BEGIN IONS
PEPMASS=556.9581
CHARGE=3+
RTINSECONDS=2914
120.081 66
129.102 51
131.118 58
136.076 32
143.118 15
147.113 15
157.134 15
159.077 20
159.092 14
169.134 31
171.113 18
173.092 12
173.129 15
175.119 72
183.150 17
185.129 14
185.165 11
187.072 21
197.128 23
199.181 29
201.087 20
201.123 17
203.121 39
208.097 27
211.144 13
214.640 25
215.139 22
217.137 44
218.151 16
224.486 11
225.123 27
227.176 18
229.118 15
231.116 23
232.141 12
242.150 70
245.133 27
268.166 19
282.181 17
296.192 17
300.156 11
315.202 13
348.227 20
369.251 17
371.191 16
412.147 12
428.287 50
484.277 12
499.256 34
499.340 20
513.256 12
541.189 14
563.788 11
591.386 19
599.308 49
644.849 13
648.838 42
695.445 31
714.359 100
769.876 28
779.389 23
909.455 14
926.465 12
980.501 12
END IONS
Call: LQMVAEAGYDFIRR [near certain, 99%]
Monoisotopic mass: 1667.8454 Da
Share of listed intensity explained: 35%
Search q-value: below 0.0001
Source protein: ATP synthase subunit a (atpB, A0ABY6IEW8)
Residues: 78-91
Species: Streptomyces peucetius
Observed mass: 1667.852 Da
Residues whose order the peaks leave open: L1-Q2, E6-D10, F11-R13
Ions assigned: 175.119 y1; 296.192 y4²⁺; 563.788 y9²⁺; 599.308 y10²⁺; 648.838 y11²⁺; 714.359 y12²⁺; 242.150 b2; 909.455 y7-NH3; 980.501 y8-NH3; 769.876 y13-NH3²⁺; 225.123 b2-NH3; 300.156 int(VAE); 371.191 int(VAEA); 120.081 imm. F; 136.076 imm. Y

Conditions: The sample was sourced from Streptomyces peucetius subsp. caesius. The protease here was trypsin. Precursors were fragmented using HCD; instrument: Q Exactive HF.